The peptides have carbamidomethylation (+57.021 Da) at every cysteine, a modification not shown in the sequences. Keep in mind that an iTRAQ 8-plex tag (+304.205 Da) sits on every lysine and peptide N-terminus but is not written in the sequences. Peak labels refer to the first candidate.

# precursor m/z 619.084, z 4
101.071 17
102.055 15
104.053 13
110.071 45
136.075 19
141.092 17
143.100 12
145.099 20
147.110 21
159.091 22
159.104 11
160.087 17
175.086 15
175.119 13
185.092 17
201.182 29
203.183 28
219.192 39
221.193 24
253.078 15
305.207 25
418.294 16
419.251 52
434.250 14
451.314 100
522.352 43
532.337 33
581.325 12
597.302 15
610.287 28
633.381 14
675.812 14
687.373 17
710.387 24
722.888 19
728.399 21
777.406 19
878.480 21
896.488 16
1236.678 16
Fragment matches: 451.314 = y1 +K, 522.352 = y2 +A, 419.251 = b1 +N, 532.337 = b2 +I, 633.381 = b3 +T, 1236.678 = b8, 687.373 = b9²⁺ +H, 722.888 = b10²⁺ +A, 101.071 = Q immonium, 102.055 = E immonium, 110.071 = H immonium, 136.075 = Y immonium
Peptide: NITFDELVHAYSEQAK (prob. 0.99)
Mods: only the fixed ones | Molecular formula: C97[13C]14H173N27[15N]2O34 | Monoisotopic mass: 2472.3110 Da | Share of listed intensity explained: 42% | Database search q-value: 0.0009 | From protein: Methionine synthase (C7M84_010325, A0A3R7M422) | Observed mass: 2472.307 Da | Residues whose order the peaks leave open: F4-V8, Y11-Q14

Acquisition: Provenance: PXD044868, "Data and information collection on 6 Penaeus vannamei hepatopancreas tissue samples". The specimen is from Penaeus vannamei. Recorded for this sample: material: hepatopancreas; treatment: white spot syndrome virus infection; time: 12 h post infection. Protease: trypsin. Measured on Q Exactive HF.